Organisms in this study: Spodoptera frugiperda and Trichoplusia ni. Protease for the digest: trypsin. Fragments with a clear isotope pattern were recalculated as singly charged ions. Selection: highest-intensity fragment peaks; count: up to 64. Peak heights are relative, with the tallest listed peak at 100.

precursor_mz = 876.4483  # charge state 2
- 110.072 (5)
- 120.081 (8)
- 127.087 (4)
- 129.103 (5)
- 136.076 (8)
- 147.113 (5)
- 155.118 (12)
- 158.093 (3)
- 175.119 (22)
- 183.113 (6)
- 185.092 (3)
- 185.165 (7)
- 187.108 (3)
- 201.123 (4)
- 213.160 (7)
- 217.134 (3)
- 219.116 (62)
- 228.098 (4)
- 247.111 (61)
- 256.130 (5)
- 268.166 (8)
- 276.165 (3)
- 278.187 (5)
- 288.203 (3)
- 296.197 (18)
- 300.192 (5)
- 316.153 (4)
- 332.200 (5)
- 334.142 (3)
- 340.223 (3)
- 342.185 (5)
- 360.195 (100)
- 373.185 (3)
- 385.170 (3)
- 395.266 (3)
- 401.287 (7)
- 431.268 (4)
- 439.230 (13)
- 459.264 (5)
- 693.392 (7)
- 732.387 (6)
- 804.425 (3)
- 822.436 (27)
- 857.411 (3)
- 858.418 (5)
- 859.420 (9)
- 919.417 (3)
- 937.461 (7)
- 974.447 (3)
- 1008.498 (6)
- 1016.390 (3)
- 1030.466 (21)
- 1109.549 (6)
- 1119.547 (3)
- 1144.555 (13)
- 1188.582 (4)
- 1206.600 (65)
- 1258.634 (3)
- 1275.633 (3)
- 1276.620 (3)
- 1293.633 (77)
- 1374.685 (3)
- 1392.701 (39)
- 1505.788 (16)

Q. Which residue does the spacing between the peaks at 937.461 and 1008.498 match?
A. The difference is 71.037, which corresponds to alanine (A), residue mass 71.037.

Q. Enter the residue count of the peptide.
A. Residues: 15.

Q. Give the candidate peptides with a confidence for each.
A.
1. M(+15.99)VLVSPTADEYELLR - confident

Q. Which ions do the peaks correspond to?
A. imm. Y = 136.076, y(1)-NH3 = 158.093, y(1) = 175.119, b(2)-CH4SO = 183.113, internal-SP = 185.092, internal-VL-CO = 185.165, internal-VS = 187.108, internal-VL = 213.160, a(2) = 219.116, b(2) = 247.111, y(2) = 288.203, b(3)-CH4SO = 296.197, internal-LVS = 300.192, a(3) = 332.200, b(3)-H2O = 342.185, b(3) = 360.195, internal-PTAD = 385.170, b(4)-CH4SO = 395.266, y(3) = 401.287, a(4) = 431.268, b(4) = 459.264, y(5) = 693.392, y(6)-H2O = 804.425, y(6) = 822.436, y(7) = 937.461, y(8) = 1008.498, y(9) = 1109.549, y(10)-H2O = 1188.582, y(10) = 1206.600, y(11)-H2O = 1275.633, y(11) = 1293.633, y(12)-H2O = 1374.685, y(12) = 1392.701, y(13) = 1505.788

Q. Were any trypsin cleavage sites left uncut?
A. Count: 0.

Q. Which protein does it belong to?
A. GTP-binding protein 1 (LOC118266864, A0A9R0D0S0, Spodoptera frugiperda), residues 34 to 48 (not unique: other genes encoding it, 1).